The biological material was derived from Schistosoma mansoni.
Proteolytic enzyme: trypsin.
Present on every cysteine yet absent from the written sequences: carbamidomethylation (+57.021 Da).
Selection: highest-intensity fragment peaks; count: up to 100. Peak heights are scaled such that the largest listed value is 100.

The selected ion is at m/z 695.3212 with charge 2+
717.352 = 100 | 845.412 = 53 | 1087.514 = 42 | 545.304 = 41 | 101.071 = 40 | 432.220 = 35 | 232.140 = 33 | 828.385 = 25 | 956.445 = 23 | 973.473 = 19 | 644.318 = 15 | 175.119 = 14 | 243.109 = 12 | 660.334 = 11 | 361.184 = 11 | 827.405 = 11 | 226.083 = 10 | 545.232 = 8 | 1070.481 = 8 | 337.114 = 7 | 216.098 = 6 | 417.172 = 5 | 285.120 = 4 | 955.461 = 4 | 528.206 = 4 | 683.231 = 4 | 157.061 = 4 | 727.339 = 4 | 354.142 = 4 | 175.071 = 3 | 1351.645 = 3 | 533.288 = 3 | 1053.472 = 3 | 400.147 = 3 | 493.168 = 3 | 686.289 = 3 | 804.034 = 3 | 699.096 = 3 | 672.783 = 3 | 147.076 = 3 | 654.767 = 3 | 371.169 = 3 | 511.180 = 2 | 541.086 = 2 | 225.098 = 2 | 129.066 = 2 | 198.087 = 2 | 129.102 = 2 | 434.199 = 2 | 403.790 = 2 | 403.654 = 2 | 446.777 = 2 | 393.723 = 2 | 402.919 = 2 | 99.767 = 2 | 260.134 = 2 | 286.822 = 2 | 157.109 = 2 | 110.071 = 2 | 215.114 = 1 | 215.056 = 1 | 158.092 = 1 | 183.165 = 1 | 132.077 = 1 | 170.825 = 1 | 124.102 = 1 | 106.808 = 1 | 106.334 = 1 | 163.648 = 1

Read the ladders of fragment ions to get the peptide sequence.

Charge 2+ and m/z 695.3212 put the neutral mass of the precursor at 1388.628 Da.

Here is the y series, read from the C-terminus and starting from water plus a proton (19.018):
y1 175.119: +156.101 = R
y2 232.140: +57.021 = G
y3 361.184: +129.044 = E
y4 432.220: +71.036 = A
y5 545.304: +113.084 = L/I
y6 660.334: +115.030 = D
y7 717.352: +57.018 = G
y8 845.412: +128.060 = Q
y9 973.473: +128.061 = Q
y10 1087.514: +114.041 = N
What is left from the last y ion to MH+: 302.12 = a gap, not read here

b-ion ladder, read starting at the N-terminus, from a single proton (1.007):
b2 175.071: +174.064 = a mass that would fit S + S
b4 417.172: +242.101 = a gap that could be N + Q
b5 545.232: +128.060 = Q

From b 175.071, y 1087.514 and the neutral mass: 128.06 = Q

These singly charged ions give only part of the sequence: [174.064]QNQQGDLAEGR. Leu and Ile weigh the same, so both are written L.

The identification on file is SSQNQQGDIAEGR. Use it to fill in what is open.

- SS: calculated 174.064, observed 174.064
Whole peptide: calculated 1388.628 Da, measured 1388.628.

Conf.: confident
Ion assignments: y1 +R 175.119, y2 +G 232.140, y3 +E 361.184, y4 +A 432.220, y5 +I 545.304, y6 +D 660.334, y7 +G 717.352, y8 +Q 845.412, y9 +Q 973.473, y10 +N 1087.514, b2 +SS 175.071, b4 +QN 417.172, b5 +Q 545.232, y1-H2O 157.109, y1-NH3 158.092, y2-NH3 215.114, y8-H2O 827.405, y8-NH3 828.385, y9-H2O 955.461, y9-NH3 956.445, y10-NH3 1070.481, b2-H2O 157.061, b3-H2O 285.120, b4-NH3 400.147, b5-NH3 528.206, a2 147.076, int SQ-H2O 198.087, int SQ 216.098, int QN 243.109, int QNQ 371.169, Q immonium 101.071